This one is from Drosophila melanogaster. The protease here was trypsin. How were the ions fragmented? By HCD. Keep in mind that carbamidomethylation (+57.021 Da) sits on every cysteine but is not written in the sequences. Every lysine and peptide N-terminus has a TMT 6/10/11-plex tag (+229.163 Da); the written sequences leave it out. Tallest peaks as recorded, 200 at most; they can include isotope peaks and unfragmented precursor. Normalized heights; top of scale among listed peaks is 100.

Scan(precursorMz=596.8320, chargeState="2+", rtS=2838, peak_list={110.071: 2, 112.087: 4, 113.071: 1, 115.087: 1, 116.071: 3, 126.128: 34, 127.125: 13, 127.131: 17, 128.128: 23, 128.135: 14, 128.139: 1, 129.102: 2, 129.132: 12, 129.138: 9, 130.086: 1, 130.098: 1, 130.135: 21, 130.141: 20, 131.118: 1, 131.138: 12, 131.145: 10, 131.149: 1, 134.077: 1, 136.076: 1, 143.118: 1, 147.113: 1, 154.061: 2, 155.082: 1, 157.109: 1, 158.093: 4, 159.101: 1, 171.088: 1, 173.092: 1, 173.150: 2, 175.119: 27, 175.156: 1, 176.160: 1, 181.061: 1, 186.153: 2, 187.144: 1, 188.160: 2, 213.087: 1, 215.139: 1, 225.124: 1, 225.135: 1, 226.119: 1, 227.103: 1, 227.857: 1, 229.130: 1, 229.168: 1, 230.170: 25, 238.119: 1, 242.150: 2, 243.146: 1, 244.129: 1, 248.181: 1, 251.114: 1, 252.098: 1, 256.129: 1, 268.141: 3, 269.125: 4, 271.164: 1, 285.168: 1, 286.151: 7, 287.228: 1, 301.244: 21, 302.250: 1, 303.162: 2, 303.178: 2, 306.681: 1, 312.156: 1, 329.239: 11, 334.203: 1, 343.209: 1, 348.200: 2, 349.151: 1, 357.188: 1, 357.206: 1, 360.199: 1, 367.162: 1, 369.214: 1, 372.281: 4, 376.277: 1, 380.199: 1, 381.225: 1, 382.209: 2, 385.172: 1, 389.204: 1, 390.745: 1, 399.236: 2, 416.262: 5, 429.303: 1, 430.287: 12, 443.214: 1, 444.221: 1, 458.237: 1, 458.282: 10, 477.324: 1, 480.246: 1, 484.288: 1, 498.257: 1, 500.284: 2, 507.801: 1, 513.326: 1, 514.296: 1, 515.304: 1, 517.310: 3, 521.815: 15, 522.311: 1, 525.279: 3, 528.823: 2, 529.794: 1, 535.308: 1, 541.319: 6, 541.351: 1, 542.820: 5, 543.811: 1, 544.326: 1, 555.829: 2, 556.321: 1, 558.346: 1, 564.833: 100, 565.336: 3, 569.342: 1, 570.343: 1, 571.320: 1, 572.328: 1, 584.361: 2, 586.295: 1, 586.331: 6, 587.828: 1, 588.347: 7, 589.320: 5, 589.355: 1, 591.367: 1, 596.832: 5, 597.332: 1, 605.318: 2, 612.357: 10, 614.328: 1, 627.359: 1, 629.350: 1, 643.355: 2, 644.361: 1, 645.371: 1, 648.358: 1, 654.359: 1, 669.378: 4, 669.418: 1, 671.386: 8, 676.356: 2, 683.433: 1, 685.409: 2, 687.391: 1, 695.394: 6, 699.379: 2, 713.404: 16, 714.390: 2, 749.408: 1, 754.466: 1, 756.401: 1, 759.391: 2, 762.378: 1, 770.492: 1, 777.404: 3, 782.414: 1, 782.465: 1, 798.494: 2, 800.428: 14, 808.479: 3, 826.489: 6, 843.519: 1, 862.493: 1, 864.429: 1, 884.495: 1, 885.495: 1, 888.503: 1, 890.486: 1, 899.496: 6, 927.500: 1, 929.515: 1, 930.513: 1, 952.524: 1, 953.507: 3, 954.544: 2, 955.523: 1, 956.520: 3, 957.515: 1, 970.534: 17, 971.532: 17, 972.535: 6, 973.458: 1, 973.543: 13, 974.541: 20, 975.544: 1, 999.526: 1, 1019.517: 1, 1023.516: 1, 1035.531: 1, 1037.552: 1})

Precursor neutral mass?
Take the m/z, subtract 1.00728, multiply what remains by 2, and you get 1191.649 Da.

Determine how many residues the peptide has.
The peptide has 8 residues.

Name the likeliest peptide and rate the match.
VEM(ox)ATLQR
Probability: 99%

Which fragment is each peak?
112.087	imm R-NH3
126.128	reporter
127.125	reporter
127.131	reporter
128.128	reporter
128.135	reporter
128.139	reporter
129.132	reporter
129.138	reporter
130.135	reporter
130.141	reporter
131.138	reporter
131.145	reporter
131.149	reporter
157.109	y1-H2O
158.093	y1-NH3
175.119	y1
230.170	whole tag
285.168	y2-H2O
286.151	y2-NH3
301.244	a1
302.250	a1 13C
303.178	y2
329.239	b1
399.236	y3-NH3
416.262	y3
430.287	a2
458.282	b2
500.284	y4-NH3
517.310	y4
541.319	b3-CH4SO
564.833	p-CH4SO++
565.336	p-CH4SO++ 13C
571.320	y5-NH3
587.828	p-H2O++
588.347	y5
589.355	y5 13C
596.832	p++
597.332	p++ 13C
605.318	b3
612.357	b4-CH4SO
648.358	a4
671.386	y6-CH4SO
676.356	b4
713.404	b5-CH4SO
749.408	a5
759.391	b5-H2O
777.404	b5
800.428	y7-CH4SO
826.489	b6-CH4SO
862.493	a6
864.429	y7
890.486	b6
954.544	b7-CH4SO

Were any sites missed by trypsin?
There are none.

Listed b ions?
b1, b2, b3, b4, b5 and b6.